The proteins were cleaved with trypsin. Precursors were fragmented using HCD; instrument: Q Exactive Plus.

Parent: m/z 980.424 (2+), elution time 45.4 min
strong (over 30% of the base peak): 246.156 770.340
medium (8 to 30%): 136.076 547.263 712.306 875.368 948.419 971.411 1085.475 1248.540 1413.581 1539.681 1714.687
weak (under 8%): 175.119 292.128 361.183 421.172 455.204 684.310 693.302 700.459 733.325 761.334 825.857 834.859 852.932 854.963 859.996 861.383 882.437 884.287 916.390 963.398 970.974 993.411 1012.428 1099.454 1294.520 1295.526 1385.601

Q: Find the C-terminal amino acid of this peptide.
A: Arginine, symbol R.

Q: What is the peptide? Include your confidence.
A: AGYEPGHYHSQADWDAR
Confidence: 0.99

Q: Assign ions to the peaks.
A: 136.076 is imm(Y) | 175.119 is y1 | 246.156 is y2 | 292.128 is b3 | 361.183 is y3 | 421.172 is b4 | 455.204 is int. PGHY | 547.263 is y4 | 684.310 is a7 | 693.302 is y11^2+ | 712.306 is b7 | 733.325 is y6 | 761.334 is y13-18^2+ | 770.340 is y13^2+ | 825.857 is y14-18^2+ | 834.859 is y14^2+ | 861.383 is y7 | 875.368 is b8 | 916.390 is y15^2+ | 948.419 is y8 | 971.411 is parent-18^2+ | 1012.428 is b9 | 1085.475 is y9 | 1099.454 is b10 | 1248.540 is y10 | 1385.601 is y11 | 1413.581 is b13 | 1539.681 is y13 | 1714.687 is b15